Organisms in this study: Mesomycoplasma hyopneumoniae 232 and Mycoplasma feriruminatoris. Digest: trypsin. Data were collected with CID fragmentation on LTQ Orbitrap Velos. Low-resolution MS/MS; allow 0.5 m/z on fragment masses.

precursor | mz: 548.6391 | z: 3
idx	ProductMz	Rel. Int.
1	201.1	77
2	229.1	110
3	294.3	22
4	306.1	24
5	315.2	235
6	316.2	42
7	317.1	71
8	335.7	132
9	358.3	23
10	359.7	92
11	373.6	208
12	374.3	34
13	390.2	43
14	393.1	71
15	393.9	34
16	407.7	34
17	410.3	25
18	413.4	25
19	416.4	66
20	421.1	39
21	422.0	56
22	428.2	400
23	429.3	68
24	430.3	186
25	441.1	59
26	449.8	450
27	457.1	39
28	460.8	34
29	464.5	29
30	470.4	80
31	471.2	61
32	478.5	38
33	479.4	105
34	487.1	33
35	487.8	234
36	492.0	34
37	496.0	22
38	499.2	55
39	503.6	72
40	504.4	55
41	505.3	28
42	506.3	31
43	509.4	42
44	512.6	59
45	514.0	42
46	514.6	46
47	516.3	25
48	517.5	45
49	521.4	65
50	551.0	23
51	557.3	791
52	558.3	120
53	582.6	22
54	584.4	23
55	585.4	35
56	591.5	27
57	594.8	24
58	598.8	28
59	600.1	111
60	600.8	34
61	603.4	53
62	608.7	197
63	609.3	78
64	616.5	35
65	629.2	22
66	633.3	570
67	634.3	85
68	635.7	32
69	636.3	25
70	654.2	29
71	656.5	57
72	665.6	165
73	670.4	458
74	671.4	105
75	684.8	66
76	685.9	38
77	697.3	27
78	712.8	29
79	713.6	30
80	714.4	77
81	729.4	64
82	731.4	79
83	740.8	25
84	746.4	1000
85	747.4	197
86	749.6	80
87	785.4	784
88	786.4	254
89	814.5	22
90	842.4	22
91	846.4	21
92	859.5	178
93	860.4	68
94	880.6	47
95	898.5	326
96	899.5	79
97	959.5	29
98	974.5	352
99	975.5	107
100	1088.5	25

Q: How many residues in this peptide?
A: A total of 14 residues.

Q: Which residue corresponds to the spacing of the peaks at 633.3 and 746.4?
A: Peak-to-peak difference 113.1; matches leucine or isoleucine (L/I), residue mass 113.1.

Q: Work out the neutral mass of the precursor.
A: A neutral mass of 1642.895 Da follows from (m/z − 1.00728) × 3.

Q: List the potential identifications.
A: {"KFNNEILDIELPAK": "secure, 99%"}

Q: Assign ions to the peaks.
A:
b6: 746.4
y5: 557.3
y7: 785.4
b5: 633.3
y6: 670.4
y8²⁺: 449.8
y4: 428.2
b8: 974.5
y8: 898.5
y7+i: 786.4
y3: 315.2
b8²⁺: 487.8
b6²⁺: 373.6
b6+i: 747.4
b10²⁺: 608.7
b7²⁺: 430.3
b7: 859.5
b11²⁺: 665.6
y6²⁺: 335.7
y5+i: 558.3
b8+i: 975.5
y6+i: 671.4
b5+i: 634.3
y8+i: 899.5
b7+i: 860.4
y4+i: 429.3
y12²⁺: 684.8
b6-NH3: 729.4
b3: 390.2
y9²⁺: 506.3